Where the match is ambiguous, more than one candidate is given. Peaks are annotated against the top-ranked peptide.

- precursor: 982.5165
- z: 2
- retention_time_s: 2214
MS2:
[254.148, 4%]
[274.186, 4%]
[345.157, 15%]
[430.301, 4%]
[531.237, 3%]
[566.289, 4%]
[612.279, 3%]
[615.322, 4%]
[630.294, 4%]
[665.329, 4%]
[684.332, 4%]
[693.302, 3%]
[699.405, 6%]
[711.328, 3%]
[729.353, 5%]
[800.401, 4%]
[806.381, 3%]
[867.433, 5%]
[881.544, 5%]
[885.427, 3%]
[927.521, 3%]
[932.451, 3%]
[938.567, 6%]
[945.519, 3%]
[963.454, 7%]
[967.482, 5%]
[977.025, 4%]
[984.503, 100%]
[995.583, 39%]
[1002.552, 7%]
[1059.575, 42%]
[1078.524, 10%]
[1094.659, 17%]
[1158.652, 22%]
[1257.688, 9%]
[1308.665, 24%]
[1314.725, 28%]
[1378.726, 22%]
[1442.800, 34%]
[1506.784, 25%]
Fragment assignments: 430.301 y4, 1002.552 y10, 1059.575 y11, 1158.652 y12, 1378.726 y14, 1506.784 y16, 345.157 b3, 806.381 b8, 881.544 y9-CH4SO, 927.521 y9-H2O, 995.583 y11-CH4SO, 1314.725 y14-CH4SO
Top candidate: IAC[Carbamidomethyl]IGAGYVGGPTM[Oxidation]AVVALK
Est. probability: 0.90
Modifications: carbamidomethylation on C3 and oxidation on M14
Matched intensity: 43%
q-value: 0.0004
Source protein: UDP-glucose 6-dehydrogenase (PPAR00522_LOCUS13861, A0A7S0YIZ8)
Location: 3-22
Order not fixed by the main ion series: I1-C3, G5-A6, G7-Y8, G11-V16, V17-K20

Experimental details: The biological material was derived from Polytomella sp. SAG 198.80. Experimental condition: strain: SAG 198.80; material: cells; medium: HAP medium with acetate (1 gC/L); time: exponential growth phase. Digested with trypsin. Data were collected on Q Exactive HF.